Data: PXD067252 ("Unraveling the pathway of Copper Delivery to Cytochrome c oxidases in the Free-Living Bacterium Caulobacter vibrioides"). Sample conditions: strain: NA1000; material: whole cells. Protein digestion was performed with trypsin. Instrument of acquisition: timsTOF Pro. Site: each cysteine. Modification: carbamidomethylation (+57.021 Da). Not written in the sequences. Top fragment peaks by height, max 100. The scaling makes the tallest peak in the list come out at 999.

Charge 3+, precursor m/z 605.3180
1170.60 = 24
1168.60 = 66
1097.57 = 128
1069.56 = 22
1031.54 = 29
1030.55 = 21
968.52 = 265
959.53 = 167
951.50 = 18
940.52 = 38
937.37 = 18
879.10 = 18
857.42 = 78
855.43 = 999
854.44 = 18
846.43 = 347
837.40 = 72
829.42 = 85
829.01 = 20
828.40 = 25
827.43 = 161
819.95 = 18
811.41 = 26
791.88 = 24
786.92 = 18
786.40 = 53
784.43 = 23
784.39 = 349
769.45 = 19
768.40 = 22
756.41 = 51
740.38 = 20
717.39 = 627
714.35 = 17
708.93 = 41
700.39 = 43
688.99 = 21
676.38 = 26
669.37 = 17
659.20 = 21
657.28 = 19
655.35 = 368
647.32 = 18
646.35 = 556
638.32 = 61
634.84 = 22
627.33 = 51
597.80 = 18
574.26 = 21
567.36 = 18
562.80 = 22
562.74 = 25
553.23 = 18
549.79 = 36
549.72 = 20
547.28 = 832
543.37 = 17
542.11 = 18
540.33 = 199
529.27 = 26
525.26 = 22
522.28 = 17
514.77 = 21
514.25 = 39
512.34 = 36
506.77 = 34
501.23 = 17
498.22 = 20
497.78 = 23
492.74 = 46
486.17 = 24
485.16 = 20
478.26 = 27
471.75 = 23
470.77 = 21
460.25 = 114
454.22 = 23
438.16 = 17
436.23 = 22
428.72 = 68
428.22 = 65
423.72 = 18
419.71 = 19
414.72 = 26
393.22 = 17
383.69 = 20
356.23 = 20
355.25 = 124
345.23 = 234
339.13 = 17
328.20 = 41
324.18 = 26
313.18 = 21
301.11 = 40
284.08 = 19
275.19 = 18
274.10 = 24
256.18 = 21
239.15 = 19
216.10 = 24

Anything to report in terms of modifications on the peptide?
No reportable modification.

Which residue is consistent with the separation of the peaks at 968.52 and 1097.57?
Here the gap is 129.05, a match for glutamate (E) with its residue mass of 129.04.

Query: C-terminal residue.
Arginine, i.e. R.

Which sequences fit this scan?
RVVGQDEALEAVSDAVR
Probability: 0.99

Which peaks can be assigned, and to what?
256.18 b2, 328.20 y3-NH3, 345.23 y3, 355.25 b3, 419.71 b8-NH3++, 423.72 y8++, 428.22 b8++, 428.72 b8++ 13C, 460.25 y4, 471.75 y9-NH3++, 506.77 y10-H2O++, 529.27 y5-H2O, 540.33 b5, 547.28 y5, 638.32 b6-NH3, 646.35 y6, 655.35 b6, 717.39 y7, 784.39 b7, 811.41 b16-H2O++, 827.43 a8, 829.42 y16++, 846.43 y8, 855.43 b8, 940.52 a9, 959.53 y9, 968.52 b9, 1030.55 y10, 1069.56 a10, 1097.57 b10, 1168.60 b11

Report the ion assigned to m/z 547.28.
At m/z 547.28 the ion is y5, which denotes the last 5 residues (SDAVR), charge 1+.